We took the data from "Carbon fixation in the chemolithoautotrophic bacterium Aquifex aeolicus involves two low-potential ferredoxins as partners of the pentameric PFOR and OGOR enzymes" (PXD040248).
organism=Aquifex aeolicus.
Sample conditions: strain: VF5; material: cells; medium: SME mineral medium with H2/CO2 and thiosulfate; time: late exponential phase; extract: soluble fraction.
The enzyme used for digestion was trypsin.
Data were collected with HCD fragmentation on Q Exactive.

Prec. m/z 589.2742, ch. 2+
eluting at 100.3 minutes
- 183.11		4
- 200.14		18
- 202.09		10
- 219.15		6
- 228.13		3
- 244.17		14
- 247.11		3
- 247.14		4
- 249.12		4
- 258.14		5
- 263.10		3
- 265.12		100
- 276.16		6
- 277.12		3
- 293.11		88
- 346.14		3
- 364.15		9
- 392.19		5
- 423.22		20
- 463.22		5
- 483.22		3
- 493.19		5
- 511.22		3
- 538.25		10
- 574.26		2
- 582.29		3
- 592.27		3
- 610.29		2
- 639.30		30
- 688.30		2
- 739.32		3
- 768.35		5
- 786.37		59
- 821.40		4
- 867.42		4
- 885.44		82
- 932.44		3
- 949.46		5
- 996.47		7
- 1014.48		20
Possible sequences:
* YEVFTDFEK [0.99]
Mods: none
Chemical formula: C56H76N10O18
Calculated monoisotopic mass: 1176.5339 Da
Precursor error: -0.0 ppm
Matched intensity: 85%
Backbone bonds with an ion: 7 of 8
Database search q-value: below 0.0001
Protein's organism: Aquifex aeolicus
What each peak is: 219.15: VF-CO internal | 247.14: VF internal | 249.12: FT internal | 258.14: y2-H2O | 263.10: DF internal | 265.12: a2 | 276.16: y2 | 277.12: FE internal | 293.11: b2 | 346.14: FTD-H2O internal | 364.15: FTD internal | 392.19: b3 | 423.22: y3 | 463.22: VFTD internal | 493.19: TDFE internal | 511.22: FTDF internal | 538.25: y4 | 639.30: y5 | 768.35: y6-H2O | 786.37: y6 | 867.42: y7-H2O | 885.44: y7 | 996.47: y8-H2O | 1014.48: y8